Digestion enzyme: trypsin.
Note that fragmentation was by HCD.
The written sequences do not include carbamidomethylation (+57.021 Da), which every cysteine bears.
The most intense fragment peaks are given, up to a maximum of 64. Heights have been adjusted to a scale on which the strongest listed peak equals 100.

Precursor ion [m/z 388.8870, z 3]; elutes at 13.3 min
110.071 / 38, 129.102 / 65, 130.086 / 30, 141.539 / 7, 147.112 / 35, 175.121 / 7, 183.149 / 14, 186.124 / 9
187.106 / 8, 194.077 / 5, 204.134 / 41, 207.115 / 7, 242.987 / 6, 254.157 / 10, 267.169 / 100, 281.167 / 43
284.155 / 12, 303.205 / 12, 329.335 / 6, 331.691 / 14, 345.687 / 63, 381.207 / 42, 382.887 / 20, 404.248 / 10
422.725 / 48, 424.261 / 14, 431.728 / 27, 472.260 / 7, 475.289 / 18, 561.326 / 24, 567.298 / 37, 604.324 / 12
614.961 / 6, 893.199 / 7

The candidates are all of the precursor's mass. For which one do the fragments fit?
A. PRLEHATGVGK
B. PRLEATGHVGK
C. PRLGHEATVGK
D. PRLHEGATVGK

C; PRLGHEATVGK.

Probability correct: 0.99
Marked peaks:
129.102: y1-18
345.687: b6^2
422.725: b8-18^2
281.167: b5^2
381.207: b7^2
204.134: y2
110.071: immonium H
147.112: y1
130.086: y1-17
431.728: b8^2
561.326: b5
382.887: parent-18^3
475.289: y5
424.261: b4
604.324: y6
303.205: y3
254.157: b2
404.248: y4
186.124: y2-18
187.106: y2-17
175.121: b3-18^2
472.260: b9-18^2